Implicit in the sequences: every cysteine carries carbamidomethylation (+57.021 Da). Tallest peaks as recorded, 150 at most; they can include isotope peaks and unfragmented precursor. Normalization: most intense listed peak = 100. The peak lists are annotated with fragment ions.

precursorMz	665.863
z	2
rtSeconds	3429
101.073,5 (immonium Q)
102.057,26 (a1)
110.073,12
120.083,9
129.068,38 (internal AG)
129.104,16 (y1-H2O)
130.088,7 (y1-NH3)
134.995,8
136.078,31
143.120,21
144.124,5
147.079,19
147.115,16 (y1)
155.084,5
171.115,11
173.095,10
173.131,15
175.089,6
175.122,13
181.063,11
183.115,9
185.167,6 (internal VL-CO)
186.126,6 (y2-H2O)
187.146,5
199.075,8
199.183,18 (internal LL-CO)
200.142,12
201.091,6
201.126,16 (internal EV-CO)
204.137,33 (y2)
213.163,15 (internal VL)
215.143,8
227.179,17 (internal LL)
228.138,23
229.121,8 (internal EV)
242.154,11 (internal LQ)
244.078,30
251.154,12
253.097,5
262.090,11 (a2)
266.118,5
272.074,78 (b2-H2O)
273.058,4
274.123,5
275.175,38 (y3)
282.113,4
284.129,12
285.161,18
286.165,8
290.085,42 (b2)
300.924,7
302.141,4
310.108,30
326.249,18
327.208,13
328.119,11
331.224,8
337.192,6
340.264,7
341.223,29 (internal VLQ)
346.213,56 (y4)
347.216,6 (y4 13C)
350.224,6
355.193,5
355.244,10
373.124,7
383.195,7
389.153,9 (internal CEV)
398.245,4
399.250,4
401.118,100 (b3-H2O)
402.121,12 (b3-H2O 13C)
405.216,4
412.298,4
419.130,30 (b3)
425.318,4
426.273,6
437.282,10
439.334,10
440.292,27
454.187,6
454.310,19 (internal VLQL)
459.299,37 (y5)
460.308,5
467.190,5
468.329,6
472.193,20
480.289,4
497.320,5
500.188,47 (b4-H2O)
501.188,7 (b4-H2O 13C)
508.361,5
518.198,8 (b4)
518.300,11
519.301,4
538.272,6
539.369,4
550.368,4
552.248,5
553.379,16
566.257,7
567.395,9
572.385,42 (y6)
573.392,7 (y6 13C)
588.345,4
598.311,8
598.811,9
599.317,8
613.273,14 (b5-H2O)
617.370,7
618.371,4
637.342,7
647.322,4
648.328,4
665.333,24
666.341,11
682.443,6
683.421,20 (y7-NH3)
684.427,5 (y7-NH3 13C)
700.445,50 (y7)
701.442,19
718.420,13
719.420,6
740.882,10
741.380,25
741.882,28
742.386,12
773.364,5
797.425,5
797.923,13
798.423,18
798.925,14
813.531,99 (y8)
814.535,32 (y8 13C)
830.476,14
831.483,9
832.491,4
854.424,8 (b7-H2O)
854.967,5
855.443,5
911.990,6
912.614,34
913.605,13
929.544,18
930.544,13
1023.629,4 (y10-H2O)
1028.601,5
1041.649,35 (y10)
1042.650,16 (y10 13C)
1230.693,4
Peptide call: ECEVLQLLAAGK
How sure: 99%
Close rivals: none in contention
Modifications: only the fixed ones
Formula: C57H99N15O19S
Calculated mass: 1329.6962 Da
Share of listed intensity explained: 51%
Backbone bonds with an ion: 10 of 11
Measured neutral mass: 1329.711 Da
Residues the ladder does not order: E1-C2

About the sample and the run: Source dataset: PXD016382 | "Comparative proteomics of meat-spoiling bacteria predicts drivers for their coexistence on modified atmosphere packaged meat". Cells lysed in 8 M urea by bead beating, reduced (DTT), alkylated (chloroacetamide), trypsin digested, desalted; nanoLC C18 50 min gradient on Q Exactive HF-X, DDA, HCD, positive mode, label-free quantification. Sample conditions: material: bacterial cells; medium: meat simulation medium; time: exponential growth phase. Proteolysis: trypsin. Tandem mass spectra were obtained on Q Exactive HF-X by means of HCD fragmentation.